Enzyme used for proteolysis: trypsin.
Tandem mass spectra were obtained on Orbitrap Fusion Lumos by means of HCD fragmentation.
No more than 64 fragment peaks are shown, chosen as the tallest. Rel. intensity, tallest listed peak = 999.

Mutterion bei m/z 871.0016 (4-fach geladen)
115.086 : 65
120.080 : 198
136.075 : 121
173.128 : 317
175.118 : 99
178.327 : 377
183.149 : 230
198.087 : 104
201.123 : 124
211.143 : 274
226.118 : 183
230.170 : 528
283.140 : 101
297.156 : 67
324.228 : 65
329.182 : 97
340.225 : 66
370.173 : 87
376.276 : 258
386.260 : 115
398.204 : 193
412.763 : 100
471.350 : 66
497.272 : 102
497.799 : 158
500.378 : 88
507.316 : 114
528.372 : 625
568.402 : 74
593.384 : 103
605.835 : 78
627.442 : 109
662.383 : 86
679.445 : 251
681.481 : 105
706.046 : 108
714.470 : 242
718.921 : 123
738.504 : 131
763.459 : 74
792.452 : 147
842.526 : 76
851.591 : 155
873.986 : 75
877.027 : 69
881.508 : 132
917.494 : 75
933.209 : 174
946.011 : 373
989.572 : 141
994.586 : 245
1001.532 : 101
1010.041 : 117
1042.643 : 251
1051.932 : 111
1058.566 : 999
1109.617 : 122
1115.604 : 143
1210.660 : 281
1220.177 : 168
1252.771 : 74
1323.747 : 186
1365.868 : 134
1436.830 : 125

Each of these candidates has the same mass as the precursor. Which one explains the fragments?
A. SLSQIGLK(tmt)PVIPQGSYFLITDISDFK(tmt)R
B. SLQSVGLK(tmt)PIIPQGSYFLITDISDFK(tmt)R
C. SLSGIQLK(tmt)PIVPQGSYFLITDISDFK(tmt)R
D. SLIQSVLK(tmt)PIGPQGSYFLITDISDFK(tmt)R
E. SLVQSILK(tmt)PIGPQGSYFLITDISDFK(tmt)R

B. The b and y ions that match come to 23 for A, 27 for B, 22 for C, 22 for D and 23 for E.

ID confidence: high
Matched peaks:
* 120.080 = Imm-F
* 136.075 = Imm-Y
* 173.128 = a2+
* 175.118 = y1+
* 183.149 = internal-PI-CO
* 201.123 = b2+
* 211.143 = internal-PI
* 226.118 = internal-PQ
* 230.170 = cleaved tag
* 283.140 = internal-PQG
* 324.228 = internal-PII
* 329.182 = b3+
* 340.225 = y3++
* 370.173 = internal-PQGS
* 398.204 = b4-H2O+
* 471.350 = internal-LK(tmt)
* 497.272 = b5-H2O+
* 497.799 = y6++
* 528.372 = internal-GLK(tmt)
* 568.402 = internal-LK(tmt)P
* 605.835 = y8++
* 627.442 = internal-VGLK(tmt)
* 662.383 = y9++
* 679.445 = y3+
* 681.481 = internal-LK(tmt)PI
* 706.046 = y16+++
* 718.921 = y10++
* 792.452 = y11++
* 873.986 = y12++
* 881.508 = y5+
* 917.494 = y13++
* 946.011 = y14++
* 989.572 = y22+++
* 994.586 = y6+
* 1001.532 = y15-NH3++
* 1010.041 = y15++
* 1042.643 = b8+
* 1058.566 = y16++
* 1109.617 = y7+
* 1210.660 = y8+
* 1220.177 = y19++
* 1252.771 = b10+
* 1323.747 = y9+
* 1365.868 = b11+
* 1436.830 = y10+